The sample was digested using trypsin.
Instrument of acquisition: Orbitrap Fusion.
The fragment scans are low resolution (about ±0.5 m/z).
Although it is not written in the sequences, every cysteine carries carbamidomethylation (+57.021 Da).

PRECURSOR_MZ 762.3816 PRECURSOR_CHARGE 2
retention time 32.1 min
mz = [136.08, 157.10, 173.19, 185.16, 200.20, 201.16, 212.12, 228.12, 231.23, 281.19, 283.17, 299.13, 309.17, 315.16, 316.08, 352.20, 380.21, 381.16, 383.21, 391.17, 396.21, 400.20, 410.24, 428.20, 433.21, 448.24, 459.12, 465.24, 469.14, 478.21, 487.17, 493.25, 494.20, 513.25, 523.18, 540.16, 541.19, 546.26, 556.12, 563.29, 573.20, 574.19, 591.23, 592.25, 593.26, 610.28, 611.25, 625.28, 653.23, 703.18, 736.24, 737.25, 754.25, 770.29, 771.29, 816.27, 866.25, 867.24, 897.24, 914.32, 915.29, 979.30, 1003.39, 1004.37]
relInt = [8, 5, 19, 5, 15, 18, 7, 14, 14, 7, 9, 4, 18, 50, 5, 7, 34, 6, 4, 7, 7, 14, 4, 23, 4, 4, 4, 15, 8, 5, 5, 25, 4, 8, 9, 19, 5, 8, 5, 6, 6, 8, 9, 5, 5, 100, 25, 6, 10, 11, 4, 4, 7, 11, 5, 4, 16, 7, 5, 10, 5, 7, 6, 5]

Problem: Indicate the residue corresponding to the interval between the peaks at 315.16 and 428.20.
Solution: Taking the difference yields 113.04, in agreement with leucine or isoleucine (L/I), residue mass 113.08.

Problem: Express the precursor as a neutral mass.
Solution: That works out to 1522.749 Da: (m/z − 1.00728) × 2.

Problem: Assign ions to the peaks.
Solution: 231.23 [y2 +IV], 513.25 [y5 +PNA], 610.28 [y6 +P], 770.29 [y7 +C], 201.16 [b2 +SL], 315.16 [b3 +N], 428.20 [b4 +I], 591.23 [b5 +Y], 754.25 [b6 +Y], 914.32 [b7 +C], 410.24 [b4-H2O], 573.20 [b5-H2O], 574.19 [b5-NH3], 736.24 [b6-H2O], 897.24 [b7-NH3], 173.19 [a2], 400.20 [a4], 563.29 [a5], 136.08 [imm Y], 611.25 [y6 M+1], 771.29 [y7 M+1], 915.29 [b7 M+1]

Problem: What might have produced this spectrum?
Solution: SLNIYYCPPNAIV [secure]

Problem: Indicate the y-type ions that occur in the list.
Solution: y2, y5, y6 and y7.

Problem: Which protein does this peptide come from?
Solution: Uncharacterized protein (Ski8, Q9XZ19, Drosophila melanogaster), residues 319 to 331.